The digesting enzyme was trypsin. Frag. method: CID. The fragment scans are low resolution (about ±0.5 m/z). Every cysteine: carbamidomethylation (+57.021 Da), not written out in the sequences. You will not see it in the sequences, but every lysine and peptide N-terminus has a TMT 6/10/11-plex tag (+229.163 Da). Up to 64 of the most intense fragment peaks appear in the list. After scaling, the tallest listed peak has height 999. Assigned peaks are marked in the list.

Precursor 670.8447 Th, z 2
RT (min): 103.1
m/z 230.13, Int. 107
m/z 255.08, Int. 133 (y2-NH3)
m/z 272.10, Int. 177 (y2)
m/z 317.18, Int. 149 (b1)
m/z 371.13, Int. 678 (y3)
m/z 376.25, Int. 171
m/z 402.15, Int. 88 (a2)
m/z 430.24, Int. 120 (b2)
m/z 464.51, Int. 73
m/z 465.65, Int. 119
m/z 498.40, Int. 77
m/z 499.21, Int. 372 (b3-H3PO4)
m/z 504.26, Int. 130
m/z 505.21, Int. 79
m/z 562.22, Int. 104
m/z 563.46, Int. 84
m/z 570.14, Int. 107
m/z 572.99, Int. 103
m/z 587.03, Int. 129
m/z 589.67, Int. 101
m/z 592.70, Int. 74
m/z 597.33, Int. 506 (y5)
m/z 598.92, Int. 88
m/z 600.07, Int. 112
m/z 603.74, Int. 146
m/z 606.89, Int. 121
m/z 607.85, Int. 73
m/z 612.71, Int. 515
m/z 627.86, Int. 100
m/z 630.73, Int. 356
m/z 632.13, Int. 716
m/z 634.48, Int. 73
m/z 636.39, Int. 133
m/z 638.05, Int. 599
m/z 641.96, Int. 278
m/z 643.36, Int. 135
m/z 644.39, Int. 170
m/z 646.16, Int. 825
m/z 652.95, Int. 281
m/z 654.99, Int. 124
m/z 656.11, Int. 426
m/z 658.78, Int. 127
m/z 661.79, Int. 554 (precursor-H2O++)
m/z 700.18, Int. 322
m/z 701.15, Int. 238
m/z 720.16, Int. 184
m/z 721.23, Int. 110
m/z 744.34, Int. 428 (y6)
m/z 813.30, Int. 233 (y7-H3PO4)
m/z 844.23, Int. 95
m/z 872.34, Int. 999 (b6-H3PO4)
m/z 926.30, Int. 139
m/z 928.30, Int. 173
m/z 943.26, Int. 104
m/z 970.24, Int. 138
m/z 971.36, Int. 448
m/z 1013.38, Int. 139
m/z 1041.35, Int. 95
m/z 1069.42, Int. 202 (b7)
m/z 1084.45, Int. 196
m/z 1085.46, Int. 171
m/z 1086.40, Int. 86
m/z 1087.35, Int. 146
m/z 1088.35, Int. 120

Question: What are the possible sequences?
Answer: SIS(+79.97)FPEVPR [99%]